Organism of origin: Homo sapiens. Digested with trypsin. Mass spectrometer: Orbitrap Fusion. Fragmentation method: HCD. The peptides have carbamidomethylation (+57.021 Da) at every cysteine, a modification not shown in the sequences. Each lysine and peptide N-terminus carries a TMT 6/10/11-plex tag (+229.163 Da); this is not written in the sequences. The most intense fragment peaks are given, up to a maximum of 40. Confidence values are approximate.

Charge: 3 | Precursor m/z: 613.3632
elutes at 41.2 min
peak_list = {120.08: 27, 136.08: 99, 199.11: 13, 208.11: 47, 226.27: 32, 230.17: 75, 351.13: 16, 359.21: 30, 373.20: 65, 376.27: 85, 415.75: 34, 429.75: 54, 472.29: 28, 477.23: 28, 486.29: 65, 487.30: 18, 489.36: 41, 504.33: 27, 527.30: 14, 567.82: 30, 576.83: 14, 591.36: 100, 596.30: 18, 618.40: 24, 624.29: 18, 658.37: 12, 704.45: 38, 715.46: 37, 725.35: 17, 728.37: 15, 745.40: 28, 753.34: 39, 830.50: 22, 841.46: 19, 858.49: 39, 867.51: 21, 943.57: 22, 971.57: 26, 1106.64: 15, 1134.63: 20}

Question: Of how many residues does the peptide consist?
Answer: Its length is 11 residues.

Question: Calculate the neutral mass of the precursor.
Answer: Evaluating 3 × (m/z − 1.00728) gives 1837.068 Da.

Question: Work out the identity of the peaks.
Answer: y1 at 376.27, y2 at 504.33, y3 at 591.36, y4 at 704.45, y5 at 867.51, b4 at 745.40, b4^2 at 373.20, b5 at 858.49, b5^2 at 429.75, b6 at 971.57, b6^2 at 486.29, b7 at 1134.63, b7^2 at 567.82, y2-17 at 487.30, b4-17 at 728.37, b5-17 at 841.46, a6 at 943.57, a7 at 1106.64, imm. Y at 136.08, cleaved tag at 230.17

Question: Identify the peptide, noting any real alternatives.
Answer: RTEELIYLSQK - near certain, 99%